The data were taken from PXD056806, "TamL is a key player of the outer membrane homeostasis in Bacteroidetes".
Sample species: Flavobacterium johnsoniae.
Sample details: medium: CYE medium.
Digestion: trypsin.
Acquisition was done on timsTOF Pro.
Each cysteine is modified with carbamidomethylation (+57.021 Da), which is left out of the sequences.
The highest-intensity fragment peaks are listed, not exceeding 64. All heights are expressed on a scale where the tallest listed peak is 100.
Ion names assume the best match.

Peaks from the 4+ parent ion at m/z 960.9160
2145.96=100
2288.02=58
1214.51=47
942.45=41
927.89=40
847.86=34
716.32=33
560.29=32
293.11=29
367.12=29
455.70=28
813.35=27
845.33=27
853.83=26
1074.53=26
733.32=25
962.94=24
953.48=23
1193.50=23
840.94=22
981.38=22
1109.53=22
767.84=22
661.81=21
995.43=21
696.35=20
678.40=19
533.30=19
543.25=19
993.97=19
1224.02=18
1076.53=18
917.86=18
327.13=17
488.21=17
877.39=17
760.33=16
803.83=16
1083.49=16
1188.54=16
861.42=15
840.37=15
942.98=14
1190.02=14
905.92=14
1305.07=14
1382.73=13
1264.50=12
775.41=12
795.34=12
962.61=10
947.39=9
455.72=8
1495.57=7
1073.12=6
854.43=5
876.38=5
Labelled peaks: 533.30 = y5 | 560.29 = y10(2+) | 716.32 = y20(3+) | 733.32 = b13(2+) | 767.84 = b14-H2O(2+) | 775.41 = b7 | 803.83 = b15-NH3(2+) | 847.86 = b16(2+) | 927.89 = b17(2+) | 993.97 = y19(2+) | 1074.53 = b10 | 1188.54 = y23(2+) | 1193.50 = b23-NH3(2+)
Sequences that fit:
* VVGKDEFNNACACSAACSSGAM(ox)VFGDVN(deam)DKESEVAK (possible)